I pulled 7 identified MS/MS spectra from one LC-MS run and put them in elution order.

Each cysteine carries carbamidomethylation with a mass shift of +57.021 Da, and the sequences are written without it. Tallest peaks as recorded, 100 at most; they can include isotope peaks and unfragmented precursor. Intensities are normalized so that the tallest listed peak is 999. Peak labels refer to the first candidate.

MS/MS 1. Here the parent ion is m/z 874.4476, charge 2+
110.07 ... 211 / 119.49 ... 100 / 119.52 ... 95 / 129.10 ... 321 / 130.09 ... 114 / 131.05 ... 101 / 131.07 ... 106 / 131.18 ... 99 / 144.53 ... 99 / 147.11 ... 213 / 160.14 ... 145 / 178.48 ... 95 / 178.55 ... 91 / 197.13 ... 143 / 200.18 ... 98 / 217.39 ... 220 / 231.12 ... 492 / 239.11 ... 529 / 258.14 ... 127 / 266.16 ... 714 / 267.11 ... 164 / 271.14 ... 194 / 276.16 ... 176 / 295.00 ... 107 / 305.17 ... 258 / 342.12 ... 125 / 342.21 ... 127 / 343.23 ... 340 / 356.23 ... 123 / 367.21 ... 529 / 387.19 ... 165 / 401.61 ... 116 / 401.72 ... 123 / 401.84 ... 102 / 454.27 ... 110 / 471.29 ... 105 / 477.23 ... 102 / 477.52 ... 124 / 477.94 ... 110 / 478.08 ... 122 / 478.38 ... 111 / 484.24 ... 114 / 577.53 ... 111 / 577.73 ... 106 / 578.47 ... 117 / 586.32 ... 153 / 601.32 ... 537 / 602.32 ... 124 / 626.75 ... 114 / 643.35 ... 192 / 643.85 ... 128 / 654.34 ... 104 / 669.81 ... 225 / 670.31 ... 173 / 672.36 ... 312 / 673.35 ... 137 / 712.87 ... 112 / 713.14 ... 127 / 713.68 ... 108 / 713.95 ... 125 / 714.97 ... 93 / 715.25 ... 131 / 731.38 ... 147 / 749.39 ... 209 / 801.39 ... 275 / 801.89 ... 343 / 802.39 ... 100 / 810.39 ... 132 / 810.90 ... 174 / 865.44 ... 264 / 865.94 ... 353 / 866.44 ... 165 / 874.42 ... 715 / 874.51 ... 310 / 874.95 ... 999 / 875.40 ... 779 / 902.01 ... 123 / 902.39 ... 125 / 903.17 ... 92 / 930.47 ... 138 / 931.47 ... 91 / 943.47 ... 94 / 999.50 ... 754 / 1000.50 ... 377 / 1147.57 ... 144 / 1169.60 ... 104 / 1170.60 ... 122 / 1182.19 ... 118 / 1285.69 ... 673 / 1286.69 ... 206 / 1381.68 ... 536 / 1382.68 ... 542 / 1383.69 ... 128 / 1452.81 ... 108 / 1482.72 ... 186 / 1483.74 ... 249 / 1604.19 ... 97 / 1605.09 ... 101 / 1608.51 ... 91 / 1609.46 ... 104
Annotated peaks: 110.07 imm(H) | 129.10 y1-H2O | 130.09 y1-NH3 | 147.11 y1 | 258.14 y2-H2O | 266.16 b2 | 276.16 y2 | 367.21 b3 | 387.19 y3-H2O | 601.32 y5 | 602.32 y5 13C | 654.34 y6-H2O | 672.36 y6 | 731.38 b7-H2O | 749.39 b7 | 801.39 y7 | 801.89 y15-NH3^2+ | 802.39 y15-NH3^2+ 13C | 810.39 y15^2+ | 810.90 y15^2+ 13C | 865.44 precursor-H2O^2+ | 865.94 precursor-NH3^2+ | 866.44 precursor-NH3^2+ 13C | 930.47 b9-NH3 | 931.47 b9-NH3 13C | 999.50 y9 | 1000.50 y9 13C | 1147.57 b11 | 1169.60 y11 | 1170.60 y11 13C | 1381.68 y13 | 1382.68 y13 13C | 1383.69 y13 13C2 | 1482.72 y14 | 1483.74 y14 13C
Call: KHTPDAVPTEAPVEEK
Match probability: 0.99

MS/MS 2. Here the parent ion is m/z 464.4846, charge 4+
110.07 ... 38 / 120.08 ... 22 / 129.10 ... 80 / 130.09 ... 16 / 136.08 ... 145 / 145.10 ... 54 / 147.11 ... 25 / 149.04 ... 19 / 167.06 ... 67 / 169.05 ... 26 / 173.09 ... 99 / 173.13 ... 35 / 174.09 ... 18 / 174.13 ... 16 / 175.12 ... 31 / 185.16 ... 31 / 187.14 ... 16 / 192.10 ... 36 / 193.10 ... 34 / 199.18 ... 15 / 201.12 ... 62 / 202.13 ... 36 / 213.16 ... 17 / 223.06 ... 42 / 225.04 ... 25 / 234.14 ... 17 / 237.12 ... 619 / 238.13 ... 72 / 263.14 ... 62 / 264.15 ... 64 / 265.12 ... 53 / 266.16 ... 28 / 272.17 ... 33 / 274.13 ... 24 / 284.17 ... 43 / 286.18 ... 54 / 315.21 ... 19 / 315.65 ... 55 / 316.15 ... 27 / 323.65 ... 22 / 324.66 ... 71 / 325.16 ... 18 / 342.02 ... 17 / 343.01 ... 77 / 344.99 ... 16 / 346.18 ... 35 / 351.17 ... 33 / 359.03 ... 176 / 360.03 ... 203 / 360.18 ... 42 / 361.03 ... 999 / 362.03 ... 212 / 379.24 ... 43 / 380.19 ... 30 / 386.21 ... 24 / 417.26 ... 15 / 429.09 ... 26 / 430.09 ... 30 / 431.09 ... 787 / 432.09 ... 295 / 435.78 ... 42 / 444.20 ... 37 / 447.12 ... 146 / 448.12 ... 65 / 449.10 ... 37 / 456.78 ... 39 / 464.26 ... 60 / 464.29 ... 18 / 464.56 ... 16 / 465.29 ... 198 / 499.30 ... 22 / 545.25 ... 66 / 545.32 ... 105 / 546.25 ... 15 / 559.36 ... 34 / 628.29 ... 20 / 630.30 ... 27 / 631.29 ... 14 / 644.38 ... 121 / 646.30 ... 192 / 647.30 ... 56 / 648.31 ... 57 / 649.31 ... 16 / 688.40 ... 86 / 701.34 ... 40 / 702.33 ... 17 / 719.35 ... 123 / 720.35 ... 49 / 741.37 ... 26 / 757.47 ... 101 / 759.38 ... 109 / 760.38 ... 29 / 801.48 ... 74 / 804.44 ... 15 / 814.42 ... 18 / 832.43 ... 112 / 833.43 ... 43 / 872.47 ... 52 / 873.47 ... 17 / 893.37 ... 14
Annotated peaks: 110.07 imm(H) | 129.10 y1-H2O | 130.09 y1-NH3 | 136.08 imm(Y) | 147.11 y1 | 237.12 a2 | 238.13 a2 13C | 265.12 b2 | 266.16 y2-H2O | 284.17 y2 | 286.18 int. TAL | 323.65 y5^2+ | 380.19 y6^2+ | 444.20 y3 | 545.25 y4 | 546.25 y4 13C | 628.29 y5-H2O | 646.30 y5 | 647.30 y5 13C | 648.31 int. PPHTNT | 649.31 int. PPHTNT 13C | 741.37 y6-H2O | 759.38 y6 | 760.38 y6 13C | 872.47 y7 | 873.47 y7 13C
Call: TYPPHTNTALLTTCHK
Match probability: 0.99

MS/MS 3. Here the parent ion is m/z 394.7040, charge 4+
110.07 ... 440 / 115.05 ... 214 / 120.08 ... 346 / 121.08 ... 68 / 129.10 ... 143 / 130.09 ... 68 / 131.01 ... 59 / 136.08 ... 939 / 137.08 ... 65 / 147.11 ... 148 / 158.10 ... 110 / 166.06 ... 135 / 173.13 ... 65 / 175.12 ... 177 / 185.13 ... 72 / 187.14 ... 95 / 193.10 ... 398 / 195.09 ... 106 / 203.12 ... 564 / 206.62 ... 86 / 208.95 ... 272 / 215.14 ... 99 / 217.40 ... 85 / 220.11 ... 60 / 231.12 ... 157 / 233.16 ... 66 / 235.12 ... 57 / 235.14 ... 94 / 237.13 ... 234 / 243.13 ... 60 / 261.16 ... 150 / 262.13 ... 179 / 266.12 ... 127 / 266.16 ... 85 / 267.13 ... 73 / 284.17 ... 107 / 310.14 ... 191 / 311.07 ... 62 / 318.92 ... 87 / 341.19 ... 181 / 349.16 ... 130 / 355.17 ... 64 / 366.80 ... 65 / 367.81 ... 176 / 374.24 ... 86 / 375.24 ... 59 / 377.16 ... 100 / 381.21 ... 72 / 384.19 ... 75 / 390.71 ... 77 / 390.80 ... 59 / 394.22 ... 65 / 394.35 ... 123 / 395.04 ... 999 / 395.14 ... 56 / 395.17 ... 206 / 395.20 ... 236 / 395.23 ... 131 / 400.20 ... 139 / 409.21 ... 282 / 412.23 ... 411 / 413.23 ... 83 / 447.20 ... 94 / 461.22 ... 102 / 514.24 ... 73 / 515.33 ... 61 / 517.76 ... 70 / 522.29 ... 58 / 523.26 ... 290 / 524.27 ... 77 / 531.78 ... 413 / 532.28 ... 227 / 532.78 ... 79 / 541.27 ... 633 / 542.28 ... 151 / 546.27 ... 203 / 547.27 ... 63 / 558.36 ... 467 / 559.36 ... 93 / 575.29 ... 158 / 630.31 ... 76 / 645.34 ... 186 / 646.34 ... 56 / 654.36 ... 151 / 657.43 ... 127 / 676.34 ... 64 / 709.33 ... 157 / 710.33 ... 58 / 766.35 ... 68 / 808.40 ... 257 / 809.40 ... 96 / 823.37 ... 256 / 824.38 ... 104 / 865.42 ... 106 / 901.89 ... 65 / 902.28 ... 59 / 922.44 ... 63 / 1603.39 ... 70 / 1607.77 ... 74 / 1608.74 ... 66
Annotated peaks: 110.07 imm(H) | 115.05 b2 | 129.10 y1-H2O | 130.09 y1-NH3 | 136.08 imm(Y) | 137.08 imm(Y) 13C | 147.11 y1 | 206.62 y4^2+ | 262.13 y5-H2O^2+ | 266.12 int. AGH | 266.16 y2-H2O | 284.17 y2 | 310.14 int. PPD | 341.19 y3 | 394.22 y4-H2O | 395.17 int. EAGH | 400.20 int. YVH | 409.21 int. PPDV | 412.23 y4 | 413.23 y4 13C | 447.20 int. HPPD | 514.24 b5 | 522.29 int. PPDVI | 523.26 y5-H2O | 524.27 y5-H2O 13C | 531.78 y10^2+ | 532.28 y10^2+ 13C | 532.78 y10^2+ 13C2 | 541.27 y5 | 542.28 y5 13C | 654.36 y6 | 823.37 b8 | 824.38 b8 13C | 922.44 b9
Call: GGYVHPPDVIEAGHK
Match probability: 0.99

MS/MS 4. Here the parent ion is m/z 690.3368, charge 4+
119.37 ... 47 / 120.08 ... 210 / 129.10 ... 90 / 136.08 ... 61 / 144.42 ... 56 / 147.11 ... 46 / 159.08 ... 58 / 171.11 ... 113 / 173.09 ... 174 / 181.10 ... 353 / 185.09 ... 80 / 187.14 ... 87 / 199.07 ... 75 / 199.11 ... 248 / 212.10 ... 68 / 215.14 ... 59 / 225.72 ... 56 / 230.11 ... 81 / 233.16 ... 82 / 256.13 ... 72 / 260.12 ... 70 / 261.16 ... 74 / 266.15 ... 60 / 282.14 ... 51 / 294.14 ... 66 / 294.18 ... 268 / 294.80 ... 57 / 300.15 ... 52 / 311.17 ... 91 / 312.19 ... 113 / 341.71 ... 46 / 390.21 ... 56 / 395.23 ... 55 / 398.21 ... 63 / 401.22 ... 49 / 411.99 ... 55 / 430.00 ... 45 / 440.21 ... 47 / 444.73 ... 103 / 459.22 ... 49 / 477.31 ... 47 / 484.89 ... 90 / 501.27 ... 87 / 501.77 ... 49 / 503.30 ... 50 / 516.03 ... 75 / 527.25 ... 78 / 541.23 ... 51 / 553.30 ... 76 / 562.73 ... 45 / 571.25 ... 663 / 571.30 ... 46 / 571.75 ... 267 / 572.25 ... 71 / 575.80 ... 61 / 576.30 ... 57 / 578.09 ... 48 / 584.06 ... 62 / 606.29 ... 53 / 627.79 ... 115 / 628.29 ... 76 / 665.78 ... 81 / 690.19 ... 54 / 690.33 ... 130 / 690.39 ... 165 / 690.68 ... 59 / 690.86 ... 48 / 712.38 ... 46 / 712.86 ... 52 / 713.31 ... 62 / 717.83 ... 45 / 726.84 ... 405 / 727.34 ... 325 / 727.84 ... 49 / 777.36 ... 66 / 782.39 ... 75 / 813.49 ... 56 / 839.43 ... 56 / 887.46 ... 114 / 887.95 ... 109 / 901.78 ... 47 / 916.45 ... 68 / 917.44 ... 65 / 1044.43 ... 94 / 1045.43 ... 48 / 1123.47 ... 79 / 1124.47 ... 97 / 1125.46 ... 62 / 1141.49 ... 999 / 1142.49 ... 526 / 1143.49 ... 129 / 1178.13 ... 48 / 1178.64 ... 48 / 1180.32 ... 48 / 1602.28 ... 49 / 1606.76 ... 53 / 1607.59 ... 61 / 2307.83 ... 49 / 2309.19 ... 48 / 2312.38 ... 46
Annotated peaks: 120.08 imm(F) | 129.10 y1-H2O | 147.11 y1 | 159.08 int. SA | 171.11 int. TP-CO | 173.09 int. AT | 181.10 int. TP-H2O | 185.09 int. PS | 187.14 int. TI-CO | 199.11 int. TP | 212.10 b2-H2O | 215.14 int. TI | 230.11 b2 | 260.12 int. SAT | 261.16 y2 | 282.14 int. TPT-H2O | 294.18 int. PTI-H2O | 300.15 int. TPT | 311.17 b3-H2O | 312.19 int. PTI | 390.21 int. K[+114.0429]F | 398.21 y3 | 459.22 b7-NH3^2+ | 484.89 y13^3+ | 503.30 int. K[+114.0429]FI | 527.25 b5-H2O | 562.73 y10-NH3^2+ | 571.25 y10^2+ | 571.75 y10^2+ 13C | 572.25 y10^2+ 13C2 | 606.29 int. SEK[+114.0429]F | 627.79 y11^2+ | 628.29 y11^2+ 13C | 690.33 precursor^4+ | 717.83 y13-H2O^2+ | 726.84 y13^2+ | 727.34 y13^2+ 13C | 727.84 y13^2+ 13C2 | 777.36 y14^2+ | 916.45 b7-H2O | 917.44 b7-NH3 | 1044.43 y9 | 1045.43 y9 13C | 1123.47 y10-H2O | 1124.47 y10-H2O 13C | 1141.49 y10 | 1142.49 y10 13C | 1143.49 y10 13C2
Call: QTVSEK[+114.0429]FISATPTIPSDDNNTHNK
Match probability: 0.90

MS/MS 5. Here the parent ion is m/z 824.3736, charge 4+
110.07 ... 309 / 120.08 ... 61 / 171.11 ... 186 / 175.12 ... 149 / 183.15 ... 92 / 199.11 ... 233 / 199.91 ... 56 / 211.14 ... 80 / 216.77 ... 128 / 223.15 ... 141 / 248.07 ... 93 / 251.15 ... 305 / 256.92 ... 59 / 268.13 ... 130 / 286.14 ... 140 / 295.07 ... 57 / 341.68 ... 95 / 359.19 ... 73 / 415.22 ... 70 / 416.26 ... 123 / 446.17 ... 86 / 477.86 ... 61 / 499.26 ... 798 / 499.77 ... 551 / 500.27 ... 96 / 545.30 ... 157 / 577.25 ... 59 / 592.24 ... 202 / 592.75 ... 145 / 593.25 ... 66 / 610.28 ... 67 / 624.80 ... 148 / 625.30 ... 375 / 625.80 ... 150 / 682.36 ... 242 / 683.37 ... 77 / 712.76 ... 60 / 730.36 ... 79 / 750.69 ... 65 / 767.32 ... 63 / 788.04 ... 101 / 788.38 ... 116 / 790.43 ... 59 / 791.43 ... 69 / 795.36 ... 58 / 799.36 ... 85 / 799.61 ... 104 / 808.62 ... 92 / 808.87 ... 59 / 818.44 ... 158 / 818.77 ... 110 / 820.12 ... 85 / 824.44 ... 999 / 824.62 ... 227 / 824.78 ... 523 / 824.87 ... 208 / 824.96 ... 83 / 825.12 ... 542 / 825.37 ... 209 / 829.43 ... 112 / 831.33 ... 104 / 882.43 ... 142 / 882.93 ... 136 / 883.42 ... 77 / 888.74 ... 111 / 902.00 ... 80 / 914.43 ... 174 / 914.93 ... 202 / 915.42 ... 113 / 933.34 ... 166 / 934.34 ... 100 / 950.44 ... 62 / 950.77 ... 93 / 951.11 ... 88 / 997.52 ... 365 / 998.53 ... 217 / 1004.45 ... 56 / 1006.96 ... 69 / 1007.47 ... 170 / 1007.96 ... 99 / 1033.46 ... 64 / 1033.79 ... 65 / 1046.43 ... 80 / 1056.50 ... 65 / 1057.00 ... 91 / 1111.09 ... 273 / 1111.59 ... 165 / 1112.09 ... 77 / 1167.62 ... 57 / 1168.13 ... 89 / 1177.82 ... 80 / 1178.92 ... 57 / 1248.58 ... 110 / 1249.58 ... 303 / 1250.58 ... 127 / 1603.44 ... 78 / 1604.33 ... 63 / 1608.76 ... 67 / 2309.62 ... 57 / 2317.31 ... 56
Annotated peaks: 110.07 imm(H) | 120.08 imm(F) | 171.11 a2 | 175.12 y1 | 199.11 b2 | 223.15 int. IH-CO | 248.07 int. SC | 251.15 int. IH | 268.13 b3-H2O | 286.14 b3 | 341.68 y5^2+ | 415.22 y6^2+ | 416.26 y3 | 446.17 b4 | 499.26 y8^2+ | 499.77 y8^2+ 13C | 500.27 y8^2+ 13C2 | 545.30 y4 | 592.24 b10^2+ | 592.75 b10^2+ 13C | 593.25 b10^2+ 13C2 | 682.36 y5 | 683.37 y5 13C | 788.04 y19^3+ | 788.38 y19^3+ 13C | 820.12 precursor-NH3^4+ | 829.43 y6 | 831.33 int. PM[+15.9949]DK[+114.0429]ND | 882.43 y14-CH4SO^2+ | 882.93 y14-CH4SO^2+ 13C | 883.42 y14-CH4SO^2+ 13C2 | 914.43 y14^2+ | 914.93 y14^2+ 13C | 915.42 y14^2+ 13C2 | 933.34 b8 | 934.34 b8 13C | 950.44 y23^3+ | 950.77 y23^3+ 13C | 951.11 y23^3+ 13C2 | 997.52 y8 | 998.53 y8 13C | 1006.96 y16^2+ | 1046.43 b9 | 1056.50 y17^2+ | 1057.00 y17^2+ 13C
Call: TPSCWGEDIHVGQPM[+15.9949]DK[+114.0429]NDPAFHELQR
Match probability: 0.99

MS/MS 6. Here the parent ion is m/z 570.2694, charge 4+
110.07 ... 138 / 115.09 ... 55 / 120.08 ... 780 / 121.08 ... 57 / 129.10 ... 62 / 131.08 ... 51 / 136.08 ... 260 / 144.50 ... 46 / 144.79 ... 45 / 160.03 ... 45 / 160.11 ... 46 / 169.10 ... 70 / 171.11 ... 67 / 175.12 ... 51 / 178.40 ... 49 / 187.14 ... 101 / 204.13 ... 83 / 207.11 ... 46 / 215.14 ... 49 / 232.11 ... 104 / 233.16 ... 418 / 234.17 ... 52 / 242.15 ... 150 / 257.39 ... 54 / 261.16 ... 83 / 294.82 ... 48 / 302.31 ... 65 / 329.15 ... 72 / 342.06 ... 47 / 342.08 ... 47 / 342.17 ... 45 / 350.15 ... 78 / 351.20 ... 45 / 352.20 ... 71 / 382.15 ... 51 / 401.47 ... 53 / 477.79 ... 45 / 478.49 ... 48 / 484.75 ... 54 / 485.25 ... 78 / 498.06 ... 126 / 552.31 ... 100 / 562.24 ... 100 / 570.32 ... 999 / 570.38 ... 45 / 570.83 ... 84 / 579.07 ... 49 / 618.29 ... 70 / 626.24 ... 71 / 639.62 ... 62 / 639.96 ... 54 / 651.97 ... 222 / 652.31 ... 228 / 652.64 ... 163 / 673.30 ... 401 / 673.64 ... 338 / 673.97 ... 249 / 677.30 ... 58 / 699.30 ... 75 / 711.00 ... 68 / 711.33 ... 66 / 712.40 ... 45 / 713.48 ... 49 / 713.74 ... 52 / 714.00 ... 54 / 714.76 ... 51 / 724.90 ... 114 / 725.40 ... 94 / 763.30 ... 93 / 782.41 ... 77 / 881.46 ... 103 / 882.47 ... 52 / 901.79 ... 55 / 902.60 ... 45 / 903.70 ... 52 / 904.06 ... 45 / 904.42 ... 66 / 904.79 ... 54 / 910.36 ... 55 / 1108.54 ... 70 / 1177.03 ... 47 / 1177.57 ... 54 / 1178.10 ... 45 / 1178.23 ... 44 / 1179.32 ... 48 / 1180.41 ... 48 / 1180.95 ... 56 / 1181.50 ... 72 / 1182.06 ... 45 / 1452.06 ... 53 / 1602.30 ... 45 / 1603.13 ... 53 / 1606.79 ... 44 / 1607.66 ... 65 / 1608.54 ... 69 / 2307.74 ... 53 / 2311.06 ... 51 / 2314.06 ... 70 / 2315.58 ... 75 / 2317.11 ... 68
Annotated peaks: 110.07 imm(H) | 120.08 imm(F) | 121.08 imm(F) 13C | 136.08 imm(Y) | 175.12 y1 | 233.16 a2 | 234.17 a2 13C | 261.16 b2 | 350.15 y6-CH4SO^2+ | 382.15 y6^2+ | 562.24 y5-CH4SO | 626.24 y5 | 639.62 y15^3+ | 639.96 y15^3+ 13C | 673.30 y16^3+ | 673.64 y16^3+ 13C | 673.97 y16^3+ 13C2 | 699.30 y6-CH4SO | 711.00 y17^3+ | 711.33 y17^3+ 13C | 763.30 y6 | 910.36 y7
Call: FLTGIRPQEYYFHCM[+15.9949]SGR
Match probability: 0.90

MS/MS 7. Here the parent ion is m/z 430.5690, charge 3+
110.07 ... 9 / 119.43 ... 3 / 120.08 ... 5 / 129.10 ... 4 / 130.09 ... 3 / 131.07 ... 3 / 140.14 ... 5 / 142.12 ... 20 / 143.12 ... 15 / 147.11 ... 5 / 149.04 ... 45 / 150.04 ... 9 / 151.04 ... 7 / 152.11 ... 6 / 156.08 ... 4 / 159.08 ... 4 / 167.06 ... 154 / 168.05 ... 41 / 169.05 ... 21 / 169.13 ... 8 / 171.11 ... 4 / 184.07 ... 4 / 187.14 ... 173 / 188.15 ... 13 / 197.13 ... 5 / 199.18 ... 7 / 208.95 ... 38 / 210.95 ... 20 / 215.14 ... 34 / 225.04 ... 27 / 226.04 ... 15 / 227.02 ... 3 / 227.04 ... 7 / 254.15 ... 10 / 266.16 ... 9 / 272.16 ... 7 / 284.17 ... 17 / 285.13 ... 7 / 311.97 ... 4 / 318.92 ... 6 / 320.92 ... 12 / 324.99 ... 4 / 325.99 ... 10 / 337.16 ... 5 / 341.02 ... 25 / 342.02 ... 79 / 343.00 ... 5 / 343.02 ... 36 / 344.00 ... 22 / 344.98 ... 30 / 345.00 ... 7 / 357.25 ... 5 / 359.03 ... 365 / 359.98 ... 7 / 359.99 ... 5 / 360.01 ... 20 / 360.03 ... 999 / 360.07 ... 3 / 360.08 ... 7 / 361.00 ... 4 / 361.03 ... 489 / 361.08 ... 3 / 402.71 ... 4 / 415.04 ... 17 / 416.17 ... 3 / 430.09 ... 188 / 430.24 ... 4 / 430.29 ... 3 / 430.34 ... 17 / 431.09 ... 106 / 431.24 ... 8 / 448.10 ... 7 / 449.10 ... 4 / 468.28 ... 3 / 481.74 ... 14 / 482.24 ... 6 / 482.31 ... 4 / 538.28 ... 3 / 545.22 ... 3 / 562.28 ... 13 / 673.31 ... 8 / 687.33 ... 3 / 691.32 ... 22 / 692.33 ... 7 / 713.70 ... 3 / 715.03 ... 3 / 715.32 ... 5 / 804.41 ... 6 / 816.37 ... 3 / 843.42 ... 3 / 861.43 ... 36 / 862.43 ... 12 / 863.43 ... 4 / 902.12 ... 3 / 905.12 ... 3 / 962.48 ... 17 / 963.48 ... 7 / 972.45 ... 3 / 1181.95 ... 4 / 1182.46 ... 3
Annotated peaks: 110.07 imm(H) | 120.08 imm(F) | 129.10 y1-H2O | 130.09 y1-NH3 | 147.11 y1 | 187.14 a2 | 188.15 a2 13C | 197.13 b2-H2O | 215.14 b2 | 266.16 y2-H2O | 284.17 y2 | 337.16 y5-H2O^2+ | 402.71 y6^2+ | 468.28 b5-H2O | 481.74 y8^2+ | 482.24 y8^2+ 13C | 538.28 y9^2+ | 562.28 y4 | 673.31 y5-H2O | 691.32 y5 | 692.33 y5 13C | 804.41 y6 | 843.42 y7-H2O | 861.43 y7 | 862.43 y7 13C | 863.43 y7 13C2 | 962.48 y8 | 963.48 y8 13C
Call: TILTGIEMFHK
Match probability: 0.90

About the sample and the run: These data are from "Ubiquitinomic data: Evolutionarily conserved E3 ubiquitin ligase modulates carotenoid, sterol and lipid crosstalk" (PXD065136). Sample origin: Phaffia rhodozyma. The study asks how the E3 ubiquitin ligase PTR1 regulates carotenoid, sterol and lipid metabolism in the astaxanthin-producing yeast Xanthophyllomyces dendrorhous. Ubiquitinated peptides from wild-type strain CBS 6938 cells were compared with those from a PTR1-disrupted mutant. Conditions of this sample: strain: CBS 6938; material: cells; time: 12 h culture; extract: K-ε-GG ubiquitin remnant peptide enrichment. The protein sample was treated with trypsin for digestion. The spectra come from Q Exactive HF-X, and fragmentation was by HCD.